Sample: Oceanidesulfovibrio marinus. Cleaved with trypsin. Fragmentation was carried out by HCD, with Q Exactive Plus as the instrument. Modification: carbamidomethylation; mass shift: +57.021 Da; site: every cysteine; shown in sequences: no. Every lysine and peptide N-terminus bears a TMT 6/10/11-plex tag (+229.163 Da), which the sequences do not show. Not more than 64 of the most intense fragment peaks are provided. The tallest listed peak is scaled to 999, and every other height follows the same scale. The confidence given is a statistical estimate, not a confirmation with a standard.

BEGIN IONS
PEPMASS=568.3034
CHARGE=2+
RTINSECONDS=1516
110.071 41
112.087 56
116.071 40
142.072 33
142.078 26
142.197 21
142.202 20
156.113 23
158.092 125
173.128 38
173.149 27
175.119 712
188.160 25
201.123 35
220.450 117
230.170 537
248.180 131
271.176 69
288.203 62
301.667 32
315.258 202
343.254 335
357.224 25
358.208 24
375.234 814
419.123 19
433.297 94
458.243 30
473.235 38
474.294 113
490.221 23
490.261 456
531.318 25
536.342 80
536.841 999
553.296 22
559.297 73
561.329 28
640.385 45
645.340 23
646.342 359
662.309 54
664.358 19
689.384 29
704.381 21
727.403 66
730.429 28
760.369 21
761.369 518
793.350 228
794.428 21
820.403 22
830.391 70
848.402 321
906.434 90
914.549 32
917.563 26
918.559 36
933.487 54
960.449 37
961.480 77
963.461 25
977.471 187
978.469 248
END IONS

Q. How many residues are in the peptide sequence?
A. Length: 8 residues.

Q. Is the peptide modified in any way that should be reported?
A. Nope.

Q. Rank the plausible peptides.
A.
1) IMGDDSIR (0.99)

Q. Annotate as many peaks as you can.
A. y1 at 175.119; y2 at 288.203; y3 at 375.234; y4 at 490.261; y6 at 662.309; y7 at 793.350; b1 at 343.254; b2 at 474.294; b3 at 531.318; b4 at 646.342; b5 at 761.369; b6 at 848.402; b7 at 961.480; y1-NH3 at 158.092; y2-NH3 at 271.176; y3-H2O at 357.224; y3-NH3 at 358.208; y4-NH3 at 473.235; b6-H2O at 830.391; a1 at 315.258; a6 at 820.403; a7 at 933.487; p-H2O^2 at 559.297; int SI-CO at 173.128; int SI at 201.123; int MGDD at 419.123; immonium R-NH3 at 112.087; whole tag at 230.170

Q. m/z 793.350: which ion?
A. You are looking at y7 at m/z 793.350, which corresponds to the last 7 residues (MGDDSIR), charge 1+.

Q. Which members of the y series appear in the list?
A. y1, y2, y3, y4, y6 and y7.

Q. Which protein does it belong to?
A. Aspartate-semialdehyde dehydrogenase (asd, A0A6P1ZPW2), residues 223 to 230.